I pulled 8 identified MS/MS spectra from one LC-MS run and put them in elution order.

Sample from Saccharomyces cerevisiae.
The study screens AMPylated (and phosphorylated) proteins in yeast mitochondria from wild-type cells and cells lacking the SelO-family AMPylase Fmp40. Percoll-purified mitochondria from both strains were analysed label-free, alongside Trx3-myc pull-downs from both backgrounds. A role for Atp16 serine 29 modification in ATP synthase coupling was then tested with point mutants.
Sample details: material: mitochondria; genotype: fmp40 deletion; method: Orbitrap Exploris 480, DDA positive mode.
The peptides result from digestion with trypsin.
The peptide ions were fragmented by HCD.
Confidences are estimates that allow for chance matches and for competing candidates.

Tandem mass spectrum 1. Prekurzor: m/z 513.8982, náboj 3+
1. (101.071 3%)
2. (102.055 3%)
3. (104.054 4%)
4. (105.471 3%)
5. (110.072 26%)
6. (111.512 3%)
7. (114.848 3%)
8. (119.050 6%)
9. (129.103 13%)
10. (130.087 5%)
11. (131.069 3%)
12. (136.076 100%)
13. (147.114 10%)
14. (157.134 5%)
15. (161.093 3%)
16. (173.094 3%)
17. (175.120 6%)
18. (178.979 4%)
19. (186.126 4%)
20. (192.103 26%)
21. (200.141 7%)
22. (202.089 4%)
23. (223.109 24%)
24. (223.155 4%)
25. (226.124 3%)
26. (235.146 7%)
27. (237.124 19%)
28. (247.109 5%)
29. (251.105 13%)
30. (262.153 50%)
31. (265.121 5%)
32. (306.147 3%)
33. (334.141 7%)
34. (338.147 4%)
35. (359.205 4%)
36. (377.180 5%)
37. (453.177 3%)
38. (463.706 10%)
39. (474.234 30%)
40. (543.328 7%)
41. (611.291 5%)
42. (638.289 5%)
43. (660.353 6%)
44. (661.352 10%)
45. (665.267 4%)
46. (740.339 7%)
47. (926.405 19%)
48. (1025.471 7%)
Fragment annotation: imm(Y) (136.076), y2 (262.153), y4 (474.234), imm(H) (110.072), internal-SY-CO (223.109), a2 (237.124), y8 (926.405), internal-SY (251.105), y8++ (463.706), b3-H2O (334.141), y9 (1025.471), y6 (740.339), y1 (175.120), y5 (611.291), b2 (265.121), b2-H2O (247.109), y3 (377.180), y11++ (638.289), internal-GEEH (453.177), imm(E) (102.055), y5++ (306.147)
What it could be:
  YTSYVGEEHPN[Deamidated]SR (confidence 99%)
Modified residues: deamidation on N11
Error: +5.9 ppm
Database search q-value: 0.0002
Residues whose order the peaks leave open: Y1-T2, S3-Y4, G6-E7

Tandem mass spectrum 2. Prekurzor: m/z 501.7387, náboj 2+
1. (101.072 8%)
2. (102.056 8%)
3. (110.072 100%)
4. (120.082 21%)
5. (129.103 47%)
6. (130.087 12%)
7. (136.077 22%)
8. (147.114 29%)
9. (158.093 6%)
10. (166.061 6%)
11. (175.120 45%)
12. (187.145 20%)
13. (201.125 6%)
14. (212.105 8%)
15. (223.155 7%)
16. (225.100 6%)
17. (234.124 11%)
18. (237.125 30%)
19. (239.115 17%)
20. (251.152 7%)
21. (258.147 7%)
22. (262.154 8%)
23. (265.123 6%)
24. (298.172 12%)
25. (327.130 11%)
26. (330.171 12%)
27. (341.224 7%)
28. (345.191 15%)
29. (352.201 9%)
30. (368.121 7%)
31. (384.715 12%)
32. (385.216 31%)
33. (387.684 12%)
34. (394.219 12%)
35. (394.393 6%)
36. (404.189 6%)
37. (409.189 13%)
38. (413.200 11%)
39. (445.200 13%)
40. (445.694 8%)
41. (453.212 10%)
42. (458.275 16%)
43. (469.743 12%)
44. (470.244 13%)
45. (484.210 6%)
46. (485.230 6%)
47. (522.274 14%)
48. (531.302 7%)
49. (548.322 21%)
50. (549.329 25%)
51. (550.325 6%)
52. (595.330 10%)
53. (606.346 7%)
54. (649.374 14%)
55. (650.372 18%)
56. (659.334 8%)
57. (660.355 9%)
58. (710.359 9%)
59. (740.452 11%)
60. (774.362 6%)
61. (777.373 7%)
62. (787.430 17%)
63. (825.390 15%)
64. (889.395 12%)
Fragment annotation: imm(H) (110.072), y1 (175.120), y4-CH4SO (458.275), y7-CH4SO (825.390), y3-CH4SO (345.191), y4 (522.274), precursor-CH4SO++ M+1 (470.244), y7++ (445.200), y3 (409.189), y5++ (330.171), y6++ (387.684), y7 (889.395), precursor-CH4SO++ (469.743), y5-CH4SO++ (298.172), y7-CH4SO++ (413.200), y6-CH4SO (710.359), y2 (262.154), y5 (659.334), internal-DDH (368.121), y6 (774.362), a2 (201.125), y1-NH3 (158.093)
What it could be:
  IDDHIM[Oxidation]SR (confidence 99%)
Modified residues: oxidation on M6
Error: +2.8 ppm
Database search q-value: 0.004
Residues whose order the peaks leave open: none

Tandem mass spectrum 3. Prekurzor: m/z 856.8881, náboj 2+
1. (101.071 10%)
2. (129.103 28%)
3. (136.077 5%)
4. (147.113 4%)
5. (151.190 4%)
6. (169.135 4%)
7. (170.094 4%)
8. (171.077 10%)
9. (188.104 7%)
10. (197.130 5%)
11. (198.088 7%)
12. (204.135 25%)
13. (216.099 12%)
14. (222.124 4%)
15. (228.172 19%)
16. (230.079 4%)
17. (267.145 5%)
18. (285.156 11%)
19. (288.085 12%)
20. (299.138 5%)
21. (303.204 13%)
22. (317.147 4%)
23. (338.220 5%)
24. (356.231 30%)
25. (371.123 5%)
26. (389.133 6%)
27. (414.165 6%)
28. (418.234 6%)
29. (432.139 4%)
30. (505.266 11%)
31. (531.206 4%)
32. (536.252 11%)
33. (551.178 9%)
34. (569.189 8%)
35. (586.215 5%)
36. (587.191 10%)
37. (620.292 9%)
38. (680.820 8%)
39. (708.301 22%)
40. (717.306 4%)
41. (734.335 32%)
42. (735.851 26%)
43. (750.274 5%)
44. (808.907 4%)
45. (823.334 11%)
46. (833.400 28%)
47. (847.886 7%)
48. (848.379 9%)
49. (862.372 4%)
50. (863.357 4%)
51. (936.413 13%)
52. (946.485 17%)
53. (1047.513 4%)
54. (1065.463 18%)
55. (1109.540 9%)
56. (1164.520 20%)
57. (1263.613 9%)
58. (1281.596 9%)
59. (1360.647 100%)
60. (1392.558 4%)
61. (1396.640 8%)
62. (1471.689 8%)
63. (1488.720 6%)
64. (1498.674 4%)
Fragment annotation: y7 (734.335), y1-H2O (129.103), y8 (833.400), y2 (204.135), y9 (946.485), y3 (303.204), internal-N[Deamidated]GD (288.085), b2 (216.099), y5 (505.266), b6-NH3 (587.191), a1 (101.071), precursor-NH3++ (848.379), y12 (1281.596), y6 (620.292), y10 (1109.540), y13 (1396.640), b2-H2O (198.088), a2 (188.104), precursor-H2O++ (847.886), b4-H2O (414.165), internal-TN[Deamidated]GD (389.133), y4 (418.234), b3-H2O (299.138), b6-H2O (586.215), imm(Y) (136.077), y1 (147.113), b3 (317.147), y7-NH3 (717.306), internal-NDSD (432.139), b8-NH3 (863.357), b8-H2O (862.372), b13-H2O (1392.558)
What it could be:
  QSTN[Deamidated]GDYLVNDSDVGK (confidence 99%)
Modified residues: deamidation on N4
Error: +4.6 ppm
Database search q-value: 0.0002
Residues whose order the peaks leave open: Q1-S2, G5-D6

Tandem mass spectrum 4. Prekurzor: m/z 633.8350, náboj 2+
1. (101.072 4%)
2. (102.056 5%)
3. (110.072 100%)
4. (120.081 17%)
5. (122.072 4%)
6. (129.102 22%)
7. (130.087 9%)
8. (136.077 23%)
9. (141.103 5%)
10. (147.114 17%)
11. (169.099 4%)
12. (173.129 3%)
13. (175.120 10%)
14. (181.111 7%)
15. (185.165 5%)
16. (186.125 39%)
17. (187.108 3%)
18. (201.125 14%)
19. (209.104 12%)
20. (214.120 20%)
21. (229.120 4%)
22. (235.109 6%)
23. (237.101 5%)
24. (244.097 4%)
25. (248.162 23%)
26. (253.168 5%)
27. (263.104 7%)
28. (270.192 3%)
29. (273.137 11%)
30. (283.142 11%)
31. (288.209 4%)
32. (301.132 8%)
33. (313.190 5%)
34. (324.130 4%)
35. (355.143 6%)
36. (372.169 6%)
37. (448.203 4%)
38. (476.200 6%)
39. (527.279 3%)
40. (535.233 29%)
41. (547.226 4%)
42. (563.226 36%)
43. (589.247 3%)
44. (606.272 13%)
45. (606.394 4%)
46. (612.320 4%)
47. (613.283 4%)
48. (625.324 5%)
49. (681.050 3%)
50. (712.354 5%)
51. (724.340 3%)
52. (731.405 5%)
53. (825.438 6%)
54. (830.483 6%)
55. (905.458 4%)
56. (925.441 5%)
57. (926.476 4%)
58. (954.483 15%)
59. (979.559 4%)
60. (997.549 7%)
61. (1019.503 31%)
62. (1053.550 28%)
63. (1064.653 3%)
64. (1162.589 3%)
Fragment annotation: a2 (186.125), b9 (1019.503), y9 (1053.550), y2 (248.162), y1-H2O (129.102), b2 (214.120), y1 (147.114), y8 (954.483), y1-NH3 (130.087), y7 (825.438), y6 (712.354), b3 (313.190), precursor-NH3++ (625.324), imm(E) (102.056), y5 (613.283), y9++ (527.279)
What it could be:
  NVVEIVVEDTK with a sodium ion in place of a proton (+21.982 Da) (unlocalised) (confidence 90%)

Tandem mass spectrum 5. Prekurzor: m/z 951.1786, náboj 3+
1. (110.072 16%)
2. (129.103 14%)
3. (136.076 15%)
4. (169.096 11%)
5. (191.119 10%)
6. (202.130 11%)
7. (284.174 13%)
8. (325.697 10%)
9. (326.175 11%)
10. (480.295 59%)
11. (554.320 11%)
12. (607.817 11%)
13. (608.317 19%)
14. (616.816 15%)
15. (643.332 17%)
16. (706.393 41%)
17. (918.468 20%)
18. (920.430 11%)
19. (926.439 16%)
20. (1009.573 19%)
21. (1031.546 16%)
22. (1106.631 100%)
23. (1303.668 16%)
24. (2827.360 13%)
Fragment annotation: y10 (1106.631), y4 (480.295), b6 (706.393), b8 (918.468), y9 (1009.573), b11-H2O++ M+1 (608.317), b12-H2O++ (643.332), b9 (1031.546), imm(H) (110.072), b12 (1303.668), b11++ (616.816), y1-H2O (129.103), y2 (284.174), internal-PDL (326.175), b11-H2O++ (607.817)
What it could be:
  LLHENVPDLNSAVNDIPSTLDIPVHK as its M+1 isotope (confidence 90%)
Modified residues: none
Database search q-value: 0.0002
Residues whose order the peaks leave open: L1-V6, P7-D8, N10-S11, V13-I16, S18-I22, P23-V24, H25-K26

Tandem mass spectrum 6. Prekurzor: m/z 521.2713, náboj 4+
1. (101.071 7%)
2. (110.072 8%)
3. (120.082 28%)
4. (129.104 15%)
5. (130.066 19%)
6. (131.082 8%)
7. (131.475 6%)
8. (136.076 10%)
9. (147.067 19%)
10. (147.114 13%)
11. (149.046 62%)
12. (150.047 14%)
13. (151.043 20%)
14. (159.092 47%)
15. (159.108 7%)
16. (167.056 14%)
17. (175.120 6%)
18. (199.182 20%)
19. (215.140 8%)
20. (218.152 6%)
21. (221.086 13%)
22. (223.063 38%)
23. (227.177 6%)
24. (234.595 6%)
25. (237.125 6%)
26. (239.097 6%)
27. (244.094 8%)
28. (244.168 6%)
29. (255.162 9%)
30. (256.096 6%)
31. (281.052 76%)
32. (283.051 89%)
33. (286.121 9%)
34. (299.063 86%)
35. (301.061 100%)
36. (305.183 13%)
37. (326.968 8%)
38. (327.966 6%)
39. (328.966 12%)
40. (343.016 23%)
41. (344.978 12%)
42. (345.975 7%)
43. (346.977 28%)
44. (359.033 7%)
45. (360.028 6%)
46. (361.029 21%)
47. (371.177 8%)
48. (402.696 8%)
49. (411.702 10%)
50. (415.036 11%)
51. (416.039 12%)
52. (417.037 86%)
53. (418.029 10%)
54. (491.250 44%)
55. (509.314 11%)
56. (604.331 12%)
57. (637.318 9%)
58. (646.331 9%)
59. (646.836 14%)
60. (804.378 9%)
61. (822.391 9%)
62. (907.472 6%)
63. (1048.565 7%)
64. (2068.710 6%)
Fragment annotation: imm(W) (159.092), y5 (491.250), imm(F) (120.082), y1-H2O (129.104), b11++ M+1 (646.836), y3 (305.183), y1 (147.114), y6 (604.331), b7++ (411.702), b11-H2O++ (637.318), b11++ (646.331), b7 (822.391), b7-H2O (804.378), a2 (215.140), imm(H) (110.072), b7-H2O++ (402.696), b9 (1048.565), imm(Q) (101.071), y2 (218.152), y5-H2O++ (237.125)
What it could be:
  ELFHSAHLIQDWLGESAK as its M+1 isotope (confidence 90%)
Modified residues: none
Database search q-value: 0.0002
Residues whose order the peaks leave open: E1-H7, Q10-D11, G14-E15

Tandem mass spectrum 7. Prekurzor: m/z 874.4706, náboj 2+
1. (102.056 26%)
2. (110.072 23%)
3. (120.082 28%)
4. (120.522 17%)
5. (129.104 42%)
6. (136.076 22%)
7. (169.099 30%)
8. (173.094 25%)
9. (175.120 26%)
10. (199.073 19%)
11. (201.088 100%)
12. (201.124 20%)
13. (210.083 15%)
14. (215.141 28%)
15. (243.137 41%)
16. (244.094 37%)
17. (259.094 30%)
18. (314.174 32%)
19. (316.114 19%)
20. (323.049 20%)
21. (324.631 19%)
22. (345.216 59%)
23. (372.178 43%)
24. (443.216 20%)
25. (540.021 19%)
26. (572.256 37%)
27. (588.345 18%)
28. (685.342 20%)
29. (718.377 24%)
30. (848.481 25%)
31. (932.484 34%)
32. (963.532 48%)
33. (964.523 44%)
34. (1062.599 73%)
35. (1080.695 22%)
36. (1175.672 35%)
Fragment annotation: b2 (201.088), y9 (1062.599), y3 (345.216), y8 (963.532), internal-ELE (372.178), y1-H2O (129.104), internal-EL (243.137), b5 (572.256), y10 (1175.672), b3 (314.174), internal-EE (259.094), imm(F) (120.082), internal-EL-CO (215.141), imm(E) (102.056), a2 (173.094), y7 (848.481), b6 (685.342), b4 (443.216), y5 (588.345)
What it could be:
  AELEEIVDFLKDPTK as its M+1 isotope (confidence 99%)
Modified residues: none
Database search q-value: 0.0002
Residues whose order the peaks leave open: A1-E2, F9-L10, K11-D12, P13-K15

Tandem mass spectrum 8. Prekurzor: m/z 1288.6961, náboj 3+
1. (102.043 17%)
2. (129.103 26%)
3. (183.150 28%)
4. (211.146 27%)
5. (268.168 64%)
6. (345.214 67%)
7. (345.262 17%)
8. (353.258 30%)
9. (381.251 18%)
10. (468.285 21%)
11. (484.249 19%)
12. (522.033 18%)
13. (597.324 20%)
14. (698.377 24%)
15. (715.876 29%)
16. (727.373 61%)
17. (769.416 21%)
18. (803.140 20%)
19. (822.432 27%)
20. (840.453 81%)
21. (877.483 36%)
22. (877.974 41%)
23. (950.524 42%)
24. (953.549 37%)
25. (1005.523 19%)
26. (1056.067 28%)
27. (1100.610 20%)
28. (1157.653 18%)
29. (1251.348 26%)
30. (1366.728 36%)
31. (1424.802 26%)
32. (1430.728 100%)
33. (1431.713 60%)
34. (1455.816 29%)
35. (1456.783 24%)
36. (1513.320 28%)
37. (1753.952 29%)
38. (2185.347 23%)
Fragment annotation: y13 (1430.728), b9 (840.453), y3 (345.214), b3 (268.168), b19++ (950.524), b10 (953.549), y16++ (877.483), y13-CH4SO (1366.728), a4 (353.258), y27++ (1455.816), y16 (1753.952), y13++ (715.876), a2 (183.150), b9-H2O (822.432), b2 (211.146), y1-H2O (129.103), b7 (698.377), b5 (468.285), b8 (769.416), b11 (1100.610), b6 (597.324), b4 (381.251)
What it could be:
  LPGISETAAIFAGVDVTKEPIPIIPTVHYNM[Oxidation]GGIPTK as its M+1 isotope (confidence 85%)
Modified residues: oxidation on M31
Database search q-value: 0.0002
Residues whose order the peaks leave open: L1-P2, A12-E19, P20-I21, P22-I24, P25-I34, P35-K37